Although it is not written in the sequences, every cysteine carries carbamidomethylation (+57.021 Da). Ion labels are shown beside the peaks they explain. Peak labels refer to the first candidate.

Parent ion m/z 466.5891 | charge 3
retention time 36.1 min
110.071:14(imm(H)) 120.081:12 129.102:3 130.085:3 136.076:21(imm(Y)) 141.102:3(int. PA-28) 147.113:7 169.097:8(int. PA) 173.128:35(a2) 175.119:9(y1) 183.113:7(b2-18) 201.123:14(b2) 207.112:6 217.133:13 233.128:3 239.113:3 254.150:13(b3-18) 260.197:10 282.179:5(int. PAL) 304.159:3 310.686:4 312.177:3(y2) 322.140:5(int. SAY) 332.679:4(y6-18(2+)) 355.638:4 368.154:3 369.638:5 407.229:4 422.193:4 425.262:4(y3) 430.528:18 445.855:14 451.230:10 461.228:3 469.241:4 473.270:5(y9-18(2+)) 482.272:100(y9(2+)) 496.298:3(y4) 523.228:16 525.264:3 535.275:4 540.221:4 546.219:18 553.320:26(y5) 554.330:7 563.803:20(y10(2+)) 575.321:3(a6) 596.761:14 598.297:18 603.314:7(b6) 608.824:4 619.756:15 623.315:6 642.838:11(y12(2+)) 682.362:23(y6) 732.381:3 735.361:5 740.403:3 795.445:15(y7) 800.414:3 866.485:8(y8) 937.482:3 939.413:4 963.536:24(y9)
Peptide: LSAYPALEGALHR
ID confidence: 0.99
Alternatives: none
Modifications: none; Chemical formula: C63H100N18O18; Theoretical neutral mass: 1396.7463 Da; Explained intensity: 60%; Precursor neutral mass: 1396.745 Da; Order taken from the database: none

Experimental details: Conditions of this sample: run type: standard. Ion dissociation was performed by HCD. No biological sample was used; the peptides were synthesised.